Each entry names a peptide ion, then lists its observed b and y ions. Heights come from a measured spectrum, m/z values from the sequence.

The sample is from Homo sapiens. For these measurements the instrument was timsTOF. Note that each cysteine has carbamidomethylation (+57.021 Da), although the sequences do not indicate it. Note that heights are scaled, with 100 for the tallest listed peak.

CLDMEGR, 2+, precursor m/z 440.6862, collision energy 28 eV
274.122 16 b2
361.183 28 y3
389.149 30 b3
492.223 50 y4
607.250 100 y5
720.334 70 y6

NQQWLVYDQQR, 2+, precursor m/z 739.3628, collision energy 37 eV
371.167 12 b3
546.263 56 y4
557.247 92 b4
670.331 44 b5
709.326 40 y5
769.399 58 b6
808.395 100 y6
921.479 75 y7
1107.558 53 y8
1235.617 22 y9

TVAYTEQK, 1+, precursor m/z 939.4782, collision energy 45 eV
275.171 100 y2
404.214 53 y3
435.224 40 b4
505.262 81 y4
536.271 45 b5
665.314 78 b6
668.325 60 y5
739.362 90 y6
793.373 82 b7

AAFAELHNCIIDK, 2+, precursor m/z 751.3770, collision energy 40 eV
290.150 100 b3
361.187 96 b4
375.224 91 y3
488.308 81 y4
490.230 57 b5
648.339 64 y5
740.373 33 b7
762.381 43 y6
854.416 13 b8
899.440 57 y7
1012.524 88 y8
1127.530 30 b10
1141.567 33 y9
1212.604 71 y10

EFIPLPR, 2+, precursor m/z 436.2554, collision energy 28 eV
272.172 12 y2
277.118 29 b2
385.256 27 y3
482.309 100 y4
595.393 32 y5
742.461 13 y6

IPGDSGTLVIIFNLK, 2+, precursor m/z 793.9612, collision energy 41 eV
260.197 63 y2
374.240 85 y3
470.225 72 b5
521.308 100 y4
628.294 82 b7
634.392 84 y5
747.476 81 y6
840.446 47 b9
846.545 72 y7
953.530 48 b10
959.629 77 y8
1060.677 10 y9
1117.698 21 y10

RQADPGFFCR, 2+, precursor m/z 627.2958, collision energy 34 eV
471.231 57 b4
482.218 100 y3
568.284 31 b5
625.305 43 b6
772.374 27 b7
783.361 79 y6
919.442 87 b8
969.425 46 y8